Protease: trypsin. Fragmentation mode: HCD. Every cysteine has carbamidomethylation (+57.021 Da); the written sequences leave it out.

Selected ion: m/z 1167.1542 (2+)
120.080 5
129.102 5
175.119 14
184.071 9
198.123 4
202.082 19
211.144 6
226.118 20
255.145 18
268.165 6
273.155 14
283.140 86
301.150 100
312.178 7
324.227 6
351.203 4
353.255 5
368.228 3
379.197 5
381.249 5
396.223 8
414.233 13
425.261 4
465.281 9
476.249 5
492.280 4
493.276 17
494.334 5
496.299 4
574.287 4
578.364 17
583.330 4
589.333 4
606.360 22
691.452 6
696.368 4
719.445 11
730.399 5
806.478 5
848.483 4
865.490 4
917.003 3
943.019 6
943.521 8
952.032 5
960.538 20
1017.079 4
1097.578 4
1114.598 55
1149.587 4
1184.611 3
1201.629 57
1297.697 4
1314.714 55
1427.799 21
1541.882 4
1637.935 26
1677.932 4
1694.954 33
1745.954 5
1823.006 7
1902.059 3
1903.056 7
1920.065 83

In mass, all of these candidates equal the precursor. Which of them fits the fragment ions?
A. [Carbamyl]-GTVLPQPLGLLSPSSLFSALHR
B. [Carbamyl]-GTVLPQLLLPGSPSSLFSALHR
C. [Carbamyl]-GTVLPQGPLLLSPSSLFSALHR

Final answer: C, [Carbamyl]-GTVLPQGPLLLSPSSLFSALHR. Matched b and y ions: 18 for A, 16 for B and 20 for C.

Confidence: near certain
Marked peaks:
301.15  b3+
283.14  b3-H2O+
1920.07  y18+
1201.63  y11+
1314.71  y12+
1114.60  y10+
1694.95  y16+
1637.94  y15+
606.36  internal PQGPLL
1427.80  y13+
960.54  y18++
226.12  internal PQ
202.08  b2+
493.28  b5-H2O+
273.16  a3+
175.12  y1+
414.23  b4+
184.07  b2-H2O+
396.22  b4-H2O+
1823.01  y17+
312.18  y2+
1903.06  y18-NH3+
268.17  internal GPL
211.14  internal LP
324.23  internal PLL
120.08  F immonium
952.03  y18-NH3++
730.40  y6+
381.25  internal GPLL
425.26  y3+
1017.08  y19++
496.30  y4+
583.33  y5+
1677.93  y16-NH3+
198.12  internal PQ-CO
696.37  b7+
1097.58  y10-NH3+
1297.70  y12-NH3+
1184.61  y11-NH3+
1902.06  y18-H2O+